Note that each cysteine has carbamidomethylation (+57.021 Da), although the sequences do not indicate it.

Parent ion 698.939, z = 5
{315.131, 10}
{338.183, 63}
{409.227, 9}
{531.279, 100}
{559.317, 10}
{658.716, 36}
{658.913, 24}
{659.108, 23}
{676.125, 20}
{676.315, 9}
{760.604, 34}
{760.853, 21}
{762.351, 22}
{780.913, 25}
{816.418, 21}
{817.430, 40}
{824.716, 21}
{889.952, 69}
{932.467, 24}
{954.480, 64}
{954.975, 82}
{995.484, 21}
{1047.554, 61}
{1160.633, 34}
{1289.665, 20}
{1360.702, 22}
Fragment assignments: 531.279 y5; 817.430 y8; 409.227 y8++; 932.467 y9; 762.351 y14++; 338.183 b3
Putative peptide: ISHLGYSFIHGTFKDFDGNFSWDSAKPEASK via the M+2 peak
How sure: weak
Observed mass: 3489.659 Da (M+2 peak)

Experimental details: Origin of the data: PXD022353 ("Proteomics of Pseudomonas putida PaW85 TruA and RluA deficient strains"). Biological source: Pseudomonas putida KT2440. Conditions of this sample: strain: PaW85 (KT2440 isogenic); material: whole cells; genotype: rluA deletion; medium: M9 glucose + casamino acids; time: mid-log phase. Digestion protease: trypsin. Instrument of acquisition: LTQ Orbitrap XL.